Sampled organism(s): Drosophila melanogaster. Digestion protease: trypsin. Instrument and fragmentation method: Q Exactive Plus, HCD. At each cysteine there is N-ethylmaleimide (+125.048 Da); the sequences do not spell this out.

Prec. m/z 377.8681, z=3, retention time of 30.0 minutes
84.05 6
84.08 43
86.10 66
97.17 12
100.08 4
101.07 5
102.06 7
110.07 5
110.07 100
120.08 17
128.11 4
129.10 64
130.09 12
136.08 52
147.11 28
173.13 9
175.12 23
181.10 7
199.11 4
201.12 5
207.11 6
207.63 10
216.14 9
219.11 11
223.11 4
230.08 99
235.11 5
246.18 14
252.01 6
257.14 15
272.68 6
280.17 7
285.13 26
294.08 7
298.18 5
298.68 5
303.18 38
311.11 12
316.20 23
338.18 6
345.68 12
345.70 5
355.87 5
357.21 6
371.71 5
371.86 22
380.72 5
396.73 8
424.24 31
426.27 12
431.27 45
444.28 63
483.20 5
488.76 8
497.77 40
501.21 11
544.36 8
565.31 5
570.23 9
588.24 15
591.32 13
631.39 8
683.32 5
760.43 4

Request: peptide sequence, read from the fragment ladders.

The precursor ion (m/z 377.8681, charge 3+) has a neutral mass of 1130.582 Da.

From a start of water plus a proton (19.018), the y ions read from the C-terminal end:
y1 175.12: +156.10 = R
y2 303.18: +128.06 = Q
y3 431.27: +128.09 = K
y4 544.36: +113.09 = L/I
y5 631.39: +87.03 = S
y6 760.43: +129.04 = E
Last y -> MH+ (whole peptide): 371.16 = an unassigned stretch

b series | from N-terminus | start H+ (1.007):
b2 285.13: +284.12 = a gap, perhaps F + H
b4 501.21: +216.08 = a gap, perhaps D + T, or E + S
b5 588.24: +87.03 = S

Joining the ladders at b 285.13 and y 760.43: 87.04 = S

That gives [284.12 Da]SESLKQR; these steps do not settle the rest. I and L are not distinguished.

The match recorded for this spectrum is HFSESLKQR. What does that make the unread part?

284.12 = HF (calculated 284.127)
The peptide's calculated mass is 1130.583 Da.

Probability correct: 99%
Matched peaks:
Imm-H 110.07
Imm-L/I 86.10
y_3 431.27
Imm-K-NH3 84.08
y_8++ 497.77
y_2 303.18
y_7++ 424.24
b_2 285.13
y_1 175.12
y_5++ 316.20
precursor-H2O+++ 371.86
Imm-F 120.08
b_5 588.24
a_2 257.14
b_4 501.21
y_3-NH3++ 207.63
b_5-H2O 570.23
y_3++ 216.14
int(SL-CO) 173.13
y_4 544.36
y_8-H2O++ 488.76
y_5 631.39
Imm-E 102.06
int(FS-CO) 207.11
y_4++ 272.68
Imm-E-H2O 84.05
y_6++ 380.72
b_6-H2O 683.32
Imm-Q 101.07
int(FS) 235.11
int(SL) 201.12
b_4-H2O 483.20
y_6-H2O++ 371.71
y_6 760.43